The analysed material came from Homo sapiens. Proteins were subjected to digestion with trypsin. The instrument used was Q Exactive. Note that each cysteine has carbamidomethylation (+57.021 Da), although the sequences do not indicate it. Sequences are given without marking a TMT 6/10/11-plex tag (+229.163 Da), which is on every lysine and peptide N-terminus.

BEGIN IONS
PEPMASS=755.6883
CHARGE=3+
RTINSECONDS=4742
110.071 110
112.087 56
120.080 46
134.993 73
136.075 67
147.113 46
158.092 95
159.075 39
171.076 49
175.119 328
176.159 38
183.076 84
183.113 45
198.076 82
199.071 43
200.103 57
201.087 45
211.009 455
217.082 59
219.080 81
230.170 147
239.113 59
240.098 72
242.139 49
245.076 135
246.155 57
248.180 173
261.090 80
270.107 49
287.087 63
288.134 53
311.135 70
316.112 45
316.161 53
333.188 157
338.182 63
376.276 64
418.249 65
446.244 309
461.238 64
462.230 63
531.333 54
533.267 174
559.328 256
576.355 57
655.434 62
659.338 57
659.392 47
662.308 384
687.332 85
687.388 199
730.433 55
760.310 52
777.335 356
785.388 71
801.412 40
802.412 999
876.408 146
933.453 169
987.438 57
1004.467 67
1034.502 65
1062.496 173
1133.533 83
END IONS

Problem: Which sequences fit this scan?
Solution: SELQDMEAQQVN(deam)EAESAR (99%)

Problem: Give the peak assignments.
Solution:
112.09,imm. R-NH3
158.09,y1-NH3
159.08,SA internal
175.12,y1
183.08,EA-H2O internal
199.07,ES-H2O internal
200.10,AQ internal
201.09,EA internal
217.08,ES internal
230.17,intact tag
245.08,N(deam)E internal
246.16,y2
261.09,ME internal
316.11,N(deam)EA internal
316.16,y3-NH3
333.19,y3
418.25,a2
446.24,b2
462.23,y4
531.33,a3
533.27,y5
559.33,b3
659.39,a4
662.31,y6
687.39,b4
760.31,y7-NH3
777.34,y7
785.39,b5-NH3
802.41,b5
876.41,y8
933.45,b6
987.44,y9-NH3
1004.47,y9
1034.50,a7
1062.50,b7
1133.53,b8